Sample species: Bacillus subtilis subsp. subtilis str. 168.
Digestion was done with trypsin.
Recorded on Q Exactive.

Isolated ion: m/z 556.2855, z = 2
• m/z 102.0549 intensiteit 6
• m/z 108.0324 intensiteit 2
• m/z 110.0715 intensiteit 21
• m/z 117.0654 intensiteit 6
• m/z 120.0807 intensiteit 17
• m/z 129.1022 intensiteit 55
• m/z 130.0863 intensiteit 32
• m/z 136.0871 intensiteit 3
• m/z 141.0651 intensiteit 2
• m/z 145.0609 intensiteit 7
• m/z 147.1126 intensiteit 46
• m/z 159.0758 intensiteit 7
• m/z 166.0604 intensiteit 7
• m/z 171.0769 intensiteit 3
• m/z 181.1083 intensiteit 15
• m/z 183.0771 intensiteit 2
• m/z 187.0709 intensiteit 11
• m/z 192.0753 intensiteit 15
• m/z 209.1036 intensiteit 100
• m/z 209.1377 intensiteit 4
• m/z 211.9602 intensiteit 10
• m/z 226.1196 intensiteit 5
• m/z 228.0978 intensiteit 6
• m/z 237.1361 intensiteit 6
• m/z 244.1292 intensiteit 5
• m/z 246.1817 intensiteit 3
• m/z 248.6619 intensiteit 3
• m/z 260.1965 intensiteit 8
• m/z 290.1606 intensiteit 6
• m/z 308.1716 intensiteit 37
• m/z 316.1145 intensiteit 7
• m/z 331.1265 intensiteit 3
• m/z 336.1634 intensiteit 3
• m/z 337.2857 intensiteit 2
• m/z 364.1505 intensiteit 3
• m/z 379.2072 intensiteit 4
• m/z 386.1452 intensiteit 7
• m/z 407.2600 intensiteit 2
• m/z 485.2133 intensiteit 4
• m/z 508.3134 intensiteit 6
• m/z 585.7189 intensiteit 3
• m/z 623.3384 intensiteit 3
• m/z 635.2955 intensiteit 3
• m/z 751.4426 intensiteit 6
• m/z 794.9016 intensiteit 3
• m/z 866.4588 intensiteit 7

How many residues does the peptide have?
The peptide has 10 residues.

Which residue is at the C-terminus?
That is lysine (K).

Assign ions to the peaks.
117.07 -> a2 | 120.08 -> F immonium | 129.10 -> y1-H2O | 130.09 -> y1-NH3 | 145.06 -> b2 | 147.11 -> y1 | 228.10 -> b3-H2O | 260.20 -> y2 | 364.15 -> int. DTF | 407.26 -> y3 | 508.31 -> y4 | 623.34 -> y5 | 751.44 -> y6 | 866.46 -> y7

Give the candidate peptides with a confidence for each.
GSTDKDTFLK
Estimated probability: 0.99
Also possible: none

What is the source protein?
5-methyltetrahydropteroyltriglutamate--homocysteine methyltransferase (metE, P80877), residues 30 to 39.

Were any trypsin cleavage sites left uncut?
Yes: after K5 (1 in all).